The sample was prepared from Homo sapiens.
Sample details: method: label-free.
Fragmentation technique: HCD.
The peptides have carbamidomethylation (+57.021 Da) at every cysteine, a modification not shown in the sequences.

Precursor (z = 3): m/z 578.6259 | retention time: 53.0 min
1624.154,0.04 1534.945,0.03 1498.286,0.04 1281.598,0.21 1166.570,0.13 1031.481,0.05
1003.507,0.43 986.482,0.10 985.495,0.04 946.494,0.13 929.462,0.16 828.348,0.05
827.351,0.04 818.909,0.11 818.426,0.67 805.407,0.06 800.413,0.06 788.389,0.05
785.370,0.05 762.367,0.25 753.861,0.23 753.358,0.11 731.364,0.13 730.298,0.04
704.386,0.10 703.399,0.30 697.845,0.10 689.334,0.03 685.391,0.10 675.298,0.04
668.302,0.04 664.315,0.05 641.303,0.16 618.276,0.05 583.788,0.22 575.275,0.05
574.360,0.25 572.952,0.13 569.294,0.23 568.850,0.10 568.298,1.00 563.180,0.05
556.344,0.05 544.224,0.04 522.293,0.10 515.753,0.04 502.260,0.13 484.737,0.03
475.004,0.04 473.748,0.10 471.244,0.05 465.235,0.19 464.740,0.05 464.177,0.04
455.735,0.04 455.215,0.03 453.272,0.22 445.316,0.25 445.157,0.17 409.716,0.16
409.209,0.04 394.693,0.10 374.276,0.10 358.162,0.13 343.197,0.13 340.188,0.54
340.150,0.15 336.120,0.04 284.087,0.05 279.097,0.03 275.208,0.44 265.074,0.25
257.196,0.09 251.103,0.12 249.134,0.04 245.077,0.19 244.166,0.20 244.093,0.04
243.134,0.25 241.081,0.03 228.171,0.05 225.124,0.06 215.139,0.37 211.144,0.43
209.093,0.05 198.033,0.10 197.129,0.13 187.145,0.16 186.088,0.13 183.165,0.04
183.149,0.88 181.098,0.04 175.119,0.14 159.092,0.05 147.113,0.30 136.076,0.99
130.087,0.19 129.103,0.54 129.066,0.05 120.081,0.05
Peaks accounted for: 147.113: y1 +K, 275.208: y2 +K, 374.276: y3 +V, 445.316: y4 +A, 574.360: y5 +E, 703.399: y6 +E, 818.426: y7 +D, 409.716: y7++, 946.494: y8 +Q, 473.748: y8++, 1003.507: y9 +G, 502.260: y9++, 1166.570: y10 +Y, 583.788: y10++, 1281.598: y11 +D, 641.303: y11++, 697.845: y12++ +I, 762.367: y13++ +E, 818.909: y14++ +L, 211.144: b2 +PL, 340.188: b3 +E, 453.272: b4 +I, 568.298: b5 +D, 731.364: b6 +Y, 788.389: b7 +G, 129.103: y1-H2O, 130.087: y1-NH3, 257.196: y2-H2O, 556.344: y5-H2O, 685.391: y6-H2O, 343.197: y6-H2O++, 800.413: y7-H2O, 929.462: y8-NH3, 464.740: y8-H2O++, 465.235: y8-NH3++, 985.495: y9-H2O, 986.482: y9-NH3, 575.275: y10-NH3++, 689.334: y12-NH3++, 753.358: y13-H2O++, 785.370: b14-H2O++, 183.149: a2, 572.952: p-NH3+++, 186.088: GQ internal, 215.139: LE-CO internal, 225.124: LE-H2O internal, 228.171: VK internal, 243.134: LE internal, 244.093: QD internal, 245.077: DE internal, 251.103: DY-CO internal, 279.097: DY internal, 336.120: DYG internal, 340.150: EID-H2O internal, 358.162: EID internal, 445.157: DEEA internal, 464.177: DYGQ internal, 471.244: LEID internal, 136.076: imm(Y)
Best candidate: PLEIDYGQDEEAVKK (0.99)
Formula: C76H120N18O28
Calculated mass: 1732.8519 Da
Precursor error: +2.3 ppm
Intensity explained: 80%
Species: Homo sapiens
Neutral mass: 1732.856 Da
Residues the ladder does not order: none